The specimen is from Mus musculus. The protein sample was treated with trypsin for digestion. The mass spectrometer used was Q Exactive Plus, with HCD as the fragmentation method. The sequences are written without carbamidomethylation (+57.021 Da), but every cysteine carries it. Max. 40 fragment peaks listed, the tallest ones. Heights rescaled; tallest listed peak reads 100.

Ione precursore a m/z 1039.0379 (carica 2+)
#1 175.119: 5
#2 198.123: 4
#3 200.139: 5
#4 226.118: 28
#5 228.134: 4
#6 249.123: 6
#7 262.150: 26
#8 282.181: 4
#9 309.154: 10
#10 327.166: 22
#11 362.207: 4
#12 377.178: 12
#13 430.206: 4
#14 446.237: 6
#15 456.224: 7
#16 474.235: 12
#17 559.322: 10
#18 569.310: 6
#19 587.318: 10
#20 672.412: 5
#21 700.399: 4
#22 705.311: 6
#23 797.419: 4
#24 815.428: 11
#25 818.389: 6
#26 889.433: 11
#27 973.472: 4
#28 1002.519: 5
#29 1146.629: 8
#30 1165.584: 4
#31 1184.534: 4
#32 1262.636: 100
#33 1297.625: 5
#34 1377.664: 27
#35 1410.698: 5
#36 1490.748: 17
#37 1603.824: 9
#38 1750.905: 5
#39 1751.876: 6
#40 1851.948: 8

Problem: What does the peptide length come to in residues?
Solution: 18 amino acid residues.

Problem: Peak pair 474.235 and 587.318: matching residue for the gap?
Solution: Taking the difference yields 113.083, in agreement with leucine or isoleucine (L/I), residue mass 113.084.

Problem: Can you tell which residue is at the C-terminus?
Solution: Arginine, written R.

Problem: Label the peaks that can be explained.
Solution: {"175.12": "y1", "262.15": "y2", "377.18": "y3", "705.31": "y6", "889.43": "y8", "1002.52": "y9", "1165.58": "y10", "1262.64": "y11", "1377.66": "y12", "1490.75": "y13", "1603.82": "y14", "1750.91": "y15", "1851.95": "y16", "226.12": "b2", "327.17": "b3", "474.24": "b4", "587.32": "b5", "700.40": "b6", "815.43": "b7", "309.15": "b3-H2O", "456.22": "b4-H2O", "569.31": "b5-H2O", "797.42": "b7-H2O", "198.12": "a2", "446.24": "a4", "559.32": "a5", "200.14": "internal-LN-CO", "228.13": "internal-LN", "249.12": "internal-TF", "362.21": "internal-TFL"}

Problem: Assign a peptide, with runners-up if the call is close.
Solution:
1. PQTFLLDPYIALNVDDSR [confident]

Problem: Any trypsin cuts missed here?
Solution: None present.

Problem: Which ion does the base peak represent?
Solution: m/z 1262.636 = y11; the last 11 residues (PYIALNVDDSR), charge 1+.

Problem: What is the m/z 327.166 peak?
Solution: m/z 327.166: b3, the first 3 residues (PQT), charge 1+.

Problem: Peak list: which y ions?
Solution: y1, y2, y3, y6, y8, y9, y10, y11, y12, y13, y14, y15 and y16.